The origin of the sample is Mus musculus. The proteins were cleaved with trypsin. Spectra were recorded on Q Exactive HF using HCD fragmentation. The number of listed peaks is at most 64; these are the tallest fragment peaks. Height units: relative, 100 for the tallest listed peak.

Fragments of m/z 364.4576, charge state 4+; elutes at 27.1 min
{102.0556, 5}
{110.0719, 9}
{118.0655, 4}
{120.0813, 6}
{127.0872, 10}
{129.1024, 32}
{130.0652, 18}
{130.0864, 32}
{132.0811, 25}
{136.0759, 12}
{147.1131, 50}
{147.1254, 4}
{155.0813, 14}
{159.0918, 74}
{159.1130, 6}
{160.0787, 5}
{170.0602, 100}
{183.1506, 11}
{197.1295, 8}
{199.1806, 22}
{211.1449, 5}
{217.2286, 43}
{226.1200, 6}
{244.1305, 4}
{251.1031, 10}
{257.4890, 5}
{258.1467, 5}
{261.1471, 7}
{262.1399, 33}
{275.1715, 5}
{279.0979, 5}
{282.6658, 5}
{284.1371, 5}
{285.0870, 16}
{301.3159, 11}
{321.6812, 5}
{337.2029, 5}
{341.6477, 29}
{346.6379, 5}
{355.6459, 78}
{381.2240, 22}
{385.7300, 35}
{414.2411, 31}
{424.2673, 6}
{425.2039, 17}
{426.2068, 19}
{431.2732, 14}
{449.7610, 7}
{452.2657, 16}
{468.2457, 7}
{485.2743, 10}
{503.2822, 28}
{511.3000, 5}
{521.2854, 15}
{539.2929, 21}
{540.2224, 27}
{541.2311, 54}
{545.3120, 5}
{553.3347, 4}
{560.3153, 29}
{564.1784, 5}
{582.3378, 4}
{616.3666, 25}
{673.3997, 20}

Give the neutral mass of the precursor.
First m/z − 1.00728, then × 4: 1453.801 Da.

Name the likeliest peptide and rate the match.
ELRASAGPLEQRK
ID confidence: confident

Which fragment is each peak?
102.06 a1, 129.10 y1-H2O, 130.09 y1-NH3, 147.11 y1, 226.12 int AGP, 257.49 y6³⁺, 337.20 y5²⁺, 381.22 b3-H2O, 385.73 y6²⁺, 414.24 y7²⁺, 431.27 y3, 449.76 y8²⁺, 452.27 b4-H2O, 468.25 int PLEQ, 539.29 b5-H2O, 560.32 y4, 673.40 y5

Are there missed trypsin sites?
n = 2; after R3 and R12.